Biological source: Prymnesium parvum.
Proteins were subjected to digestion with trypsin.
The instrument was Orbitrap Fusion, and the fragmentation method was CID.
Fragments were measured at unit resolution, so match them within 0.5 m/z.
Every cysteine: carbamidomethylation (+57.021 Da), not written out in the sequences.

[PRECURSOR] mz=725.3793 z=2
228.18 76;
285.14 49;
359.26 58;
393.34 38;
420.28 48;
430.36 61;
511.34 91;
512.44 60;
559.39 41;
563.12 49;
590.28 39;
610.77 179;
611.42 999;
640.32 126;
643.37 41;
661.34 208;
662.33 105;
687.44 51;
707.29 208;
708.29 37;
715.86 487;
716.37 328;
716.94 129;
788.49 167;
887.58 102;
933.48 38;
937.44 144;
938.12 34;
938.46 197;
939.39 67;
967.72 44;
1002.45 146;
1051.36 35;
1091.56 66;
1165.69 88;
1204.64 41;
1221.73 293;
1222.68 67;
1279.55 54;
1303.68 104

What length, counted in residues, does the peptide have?
It contains 13 residues.

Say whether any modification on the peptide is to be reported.
No, none to report.

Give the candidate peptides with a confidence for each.
AVNYDVTQEALVK (firm, 99%)

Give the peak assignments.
{"y2-H2O": 228.18, "b3": 285.14, "y3": 359.26, "a4": 420.28, "y4": 430.36, "y5": 559.39, "y11^2": 640.32, "y6": 687.44, "parent-H2O^2": 716.37, "y7": 788.49, "y8": 887.58, "b9-H2O or y9": 1002.45, "b10": 1091.56, "y10": 1165.69, "b11": 1204.64, "y11": 1279.55, "b12": 1303.68}

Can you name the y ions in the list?
y3, y4, y5, y6, y7, y8, y10 and y11.